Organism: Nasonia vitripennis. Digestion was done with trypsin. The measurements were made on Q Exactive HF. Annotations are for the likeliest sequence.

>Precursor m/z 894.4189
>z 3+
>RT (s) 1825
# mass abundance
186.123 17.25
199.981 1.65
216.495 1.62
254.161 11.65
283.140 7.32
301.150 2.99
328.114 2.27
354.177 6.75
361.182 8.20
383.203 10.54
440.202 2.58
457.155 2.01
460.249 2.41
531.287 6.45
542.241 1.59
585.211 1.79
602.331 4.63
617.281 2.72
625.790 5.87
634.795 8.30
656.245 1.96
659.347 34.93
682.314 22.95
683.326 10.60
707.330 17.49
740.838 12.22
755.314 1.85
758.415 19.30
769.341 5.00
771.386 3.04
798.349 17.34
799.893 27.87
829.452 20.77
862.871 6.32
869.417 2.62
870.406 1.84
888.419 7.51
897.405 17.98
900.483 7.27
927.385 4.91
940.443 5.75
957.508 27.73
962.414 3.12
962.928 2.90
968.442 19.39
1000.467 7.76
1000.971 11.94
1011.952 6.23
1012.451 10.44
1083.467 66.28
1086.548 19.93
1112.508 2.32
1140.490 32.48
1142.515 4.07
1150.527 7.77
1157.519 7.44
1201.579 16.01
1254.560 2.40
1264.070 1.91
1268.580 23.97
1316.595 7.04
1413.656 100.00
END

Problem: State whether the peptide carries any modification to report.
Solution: No, nothing to report.

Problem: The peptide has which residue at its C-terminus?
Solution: R = arginine.

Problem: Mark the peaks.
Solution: 1413.656 y15, 1083.467 b10, 659.347 y7, 1140.490 b11, 799.893 y17^2, 957.508 y11, 1268.580 b12, 682.314 b6, 829.452 y9, 1086.548 y12, 968.442 b9, 758.415 y8, 897.405 b8, 707.330 y15^2, 798.349 b15^2, 186.123 internal GK, 1201.579 y13, 740.838 b14^2, 1000.971 y21^2 iso1, 254.161 b2, 683.326 b13^2, 383.203 b3, 1012.451 b20^2 iso1, 634.795 b12^2, 361.182 y3, 1000.467 y21^2, 888.419 precursor-H2O^3, 900.483 y10, 1316.595 y14, 531.287 y5, 862.871 b16^2, 1011.952 b20^2, 625.790 b12-H2O^2, 940.443 a9, 769.341 b7, 602.331 y6, 962.414 b19^2, 771.386 y16^2, 301.150 internal DGK, 440.202 b8-H2O^2, 460.249 y4, 1254.560 y26-NH3^2, 328.114 internal PDD, 457.155 internal PDDE, 585.211 internal PDDEGA, 542.241 b10^2

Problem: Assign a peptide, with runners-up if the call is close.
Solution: RPEPSDSQADGKPDDEGAAVGAAVGER
Estimated confidence: 0.99

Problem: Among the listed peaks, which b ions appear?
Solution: b2, b3, b6, b7, b8, b9, b10, b11, b12, b13, b14, b15, b16, b19 and b20.

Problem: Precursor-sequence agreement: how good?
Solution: Theoretical m/z 894.4181; mass error +0.9 ppm.

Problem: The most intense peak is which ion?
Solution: m/z 1413.656: y15, the last 15 residues (PDDEGAAVGAAVGER), charge 1+.

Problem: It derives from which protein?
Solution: Uncharacterized protein (A0A7M7TDL7), residues 194 to 220.